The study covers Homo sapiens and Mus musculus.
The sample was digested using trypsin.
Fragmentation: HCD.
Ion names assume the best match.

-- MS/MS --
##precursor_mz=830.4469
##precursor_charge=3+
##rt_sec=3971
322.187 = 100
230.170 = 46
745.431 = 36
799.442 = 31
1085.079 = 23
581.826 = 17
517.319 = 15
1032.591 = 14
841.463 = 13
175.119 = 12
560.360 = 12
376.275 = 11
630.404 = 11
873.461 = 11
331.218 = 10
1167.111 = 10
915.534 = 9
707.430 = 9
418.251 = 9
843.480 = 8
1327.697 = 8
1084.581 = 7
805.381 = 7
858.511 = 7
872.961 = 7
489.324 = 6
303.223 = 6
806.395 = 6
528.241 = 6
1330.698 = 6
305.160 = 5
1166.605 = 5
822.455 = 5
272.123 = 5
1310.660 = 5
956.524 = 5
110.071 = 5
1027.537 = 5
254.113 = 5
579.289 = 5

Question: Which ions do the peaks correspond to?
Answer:
y1	175.119
cleaved tag	230.170
int(EAA-H2O)	254.113
int(EAA)	272.123
a1	303.223
y2-NH3	305.160
y2	322.187
b1	331.218
b2	418.251
a3	489.324
b3	517.319
y5	579.289
y8++	581.826
b4	630.404
b5	745.431
y7	805.381
b6	858.511
y14++	872.961
y14++ 13C	873.461
b7	915.534
y17-H2O++	1027.537
b17++	1084.581
b11	1327.697
y10-H2O	1330.698

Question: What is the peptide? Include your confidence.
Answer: (tmt)-TSVIDLGPEADK(tmt)PEAADFR
Certainty: confident

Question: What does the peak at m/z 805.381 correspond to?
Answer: The ion observed at m/z 805.381 is y7. It represents the last 7 residues (PEAADFR), charge 1+.

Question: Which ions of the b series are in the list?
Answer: b1, b2, b3, b4, b5, b6, b7, b11 and b17.